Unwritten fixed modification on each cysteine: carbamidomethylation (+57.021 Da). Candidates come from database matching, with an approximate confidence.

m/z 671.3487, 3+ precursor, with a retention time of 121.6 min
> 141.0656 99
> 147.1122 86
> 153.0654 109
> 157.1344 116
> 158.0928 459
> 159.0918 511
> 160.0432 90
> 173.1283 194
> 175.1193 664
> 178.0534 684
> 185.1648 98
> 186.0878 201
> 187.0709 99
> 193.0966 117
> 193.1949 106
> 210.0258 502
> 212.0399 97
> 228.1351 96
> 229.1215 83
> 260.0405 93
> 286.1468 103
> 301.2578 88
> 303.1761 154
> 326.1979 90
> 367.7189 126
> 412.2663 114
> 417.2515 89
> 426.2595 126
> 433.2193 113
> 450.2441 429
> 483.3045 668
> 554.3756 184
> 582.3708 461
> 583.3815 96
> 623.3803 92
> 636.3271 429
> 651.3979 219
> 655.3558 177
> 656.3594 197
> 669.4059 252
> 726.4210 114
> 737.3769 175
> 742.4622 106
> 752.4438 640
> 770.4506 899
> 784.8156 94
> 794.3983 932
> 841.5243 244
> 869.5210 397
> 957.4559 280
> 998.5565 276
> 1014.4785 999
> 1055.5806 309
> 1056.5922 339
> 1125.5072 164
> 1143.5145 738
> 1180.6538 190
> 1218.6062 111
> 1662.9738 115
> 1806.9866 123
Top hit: RGVVAVSTVEGYGTWFQR - 0.99
Modified residues: none
Elemental formula: C91H138N26O26
Calculated monoisotopic mass: 2011.0276 Da
Mass error: -1.6 ppm
From protein: Uncharacterized protein (LtaPh_1503300, A0A640KHI2)
Protein's organism: Leishmania tarentolae
Neutral mass: 2011.024 Da
Residues whose order the peaks leave open: R1-V4
Fragment ions: {"1014.4785": "y8", "794.3983": "y6", "770.4506": "b8", "1143.5145": "y9", "483.3045": "b5", "175.1193": "y1", "752.4438": "b8-H2O", "159.0918": "immonium W", "582.3708": "b6", "158.0928": "y1-NH3", "636.3271": "y4", "450.2441": "y3", "869.5210": "b9", "1056.5922": "b11 iso1", "1055.5806": "b11", "957.4559": "y7", "998.5565": "b10", "669.4059": "b7", "841.5243": "a9", "651.3979": "b7-H2O", "554.3756": "a6", "737.3769": "y5", "1125.5072": "y9-H2O", "303.1761": "y2", "426.2595": "b9-H2O 2+", "412.2663": "b4", "433.2193": "y3-NH3", "286.1468": "y2-NH3", "187.0709": "internal-EG", "326.1979": "b7-H2O 2+"}

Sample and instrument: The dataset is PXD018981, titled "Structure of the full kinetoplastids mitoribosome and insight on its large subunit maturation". Species listed for the study: Leishmania tarentolae and Trypanosoma cruzi cruzi. The proteins underwent trypsin digestion. Fragmentation: HCD; instrument: Q Exactive.